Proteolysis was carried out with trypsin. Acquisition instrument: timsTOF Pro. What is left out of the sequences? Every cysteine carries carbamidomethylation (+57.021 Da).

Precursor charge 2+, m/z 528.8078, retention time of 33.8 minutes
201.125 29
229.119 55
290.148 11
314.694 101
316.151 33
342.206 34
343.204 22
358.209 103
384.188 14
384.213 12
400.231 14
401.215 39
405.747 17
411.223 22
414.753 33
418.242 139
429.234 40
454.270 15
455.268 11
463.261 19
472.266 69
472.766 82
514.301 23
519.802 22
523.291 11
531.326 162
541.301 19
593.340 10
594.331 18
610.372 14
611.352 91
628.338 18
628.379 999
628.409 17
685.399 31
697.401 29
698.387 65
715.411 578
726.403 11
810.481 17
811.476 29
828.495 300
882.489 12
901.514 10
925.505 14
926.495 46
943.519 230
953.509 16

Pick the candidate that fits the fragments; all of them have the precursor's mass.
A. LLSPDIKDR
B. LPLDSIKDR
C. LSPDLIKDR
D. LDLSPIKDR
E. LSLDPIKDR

D, namely LDLSPIKDR.

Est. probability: 99%
Assignments:
m/z 628.379: y5
m/z 715.411: y6
m/z 828.495: y7
m/z 943.519: y8
m/z 531.326: y4
m/z 418.242: y3
m/z 358.209: y6++
m/z 314.694: y5++
m/z 611.352: y5-NH3
m/z 472.766: y8++ 13C
m/z 472.266: y8++
m/z 698.387: y6-NH3
m/z 229.119: b2
m/z 926.495: y8-NH3
m/z 429.234: b4
m/z 401.215: y3-NH3
m/z 342.206: b3
m/z 316.151: int. DLS
m/z 414.753: y7++
m/z 201.125: a2
m/z 811.476: y7-NH3
m/z 697.401: y6-H2O
m/z 514.301: y4-NH3
m/z 411.223: b4-H2O
m/z 519.802: precursor-H2O++
m/z 463.261: y8-H2O++
m/z 810.481: y7-H2O
m/z 405.747: y7-H2O++
m/z 454.270: int. PIKD
m/z 400.231: y3-H2O
m/z 610.372: y5-H2O
m/z 925.505: y8-H2O
m/z 882.489: b8
m/z 290.148: y2